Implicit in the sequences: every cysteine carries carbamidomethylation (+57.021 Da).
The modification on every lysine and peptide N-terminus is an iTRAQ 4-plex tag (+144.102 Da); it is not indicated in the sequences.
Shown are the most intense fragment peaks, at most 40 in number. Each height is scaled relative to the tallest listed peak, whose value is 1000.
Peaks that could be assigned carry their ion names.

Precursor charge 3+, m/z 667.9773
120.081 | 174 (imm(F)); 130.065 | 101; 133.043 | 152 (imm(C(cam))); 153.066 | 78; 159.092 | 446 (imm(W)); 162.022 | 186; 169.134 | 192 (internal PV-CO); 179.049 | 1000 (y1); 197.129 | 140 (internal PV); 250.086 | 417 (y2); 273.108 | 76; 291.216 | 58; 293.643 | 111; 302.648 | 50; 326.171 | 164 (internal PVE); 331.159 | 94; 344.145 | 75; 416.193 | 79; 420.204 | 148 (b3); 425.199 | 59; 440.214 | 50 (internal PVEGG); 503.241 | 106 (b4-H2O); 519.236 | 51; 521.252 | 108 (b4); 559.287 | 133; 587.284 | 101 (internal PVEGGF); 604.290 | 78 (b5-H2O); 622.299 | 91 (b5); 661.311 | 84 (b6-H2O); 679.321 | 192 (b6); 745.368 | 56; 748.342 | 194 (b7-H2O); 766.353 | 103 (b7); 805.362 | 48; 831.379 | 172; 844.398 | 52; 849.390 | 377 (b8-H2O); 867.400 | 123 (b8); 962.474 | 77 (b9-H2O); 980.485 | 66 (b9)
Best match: SGMTTGSTLPVEGGFWAC
Confidence: almost certain, 99%
PTMs: only the fixed ones
Chemical formula: C84[13C]3H132N21[15N]O28S2
Theoretical neutral mass: 2000.9094 Da
Mass error: +0.3 ppm
Share of listed intensity explained: 76%
Protein: L-xylulose reductase (DCXR, Q7Z4W1)
Residues: 227-244

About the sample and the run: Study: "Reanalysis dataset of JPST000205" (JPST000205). The sample originates from Homo sapiens. Sample details: strain: HCT116; material: cells; health: colorectal cancer; itraq mix: metastatic clone (116, 117) vs non-metastatic parent clone (114, 115). Proteolysis: trypsin. Tandem mass spectra were obtained on LTQ Orbitrap Velos.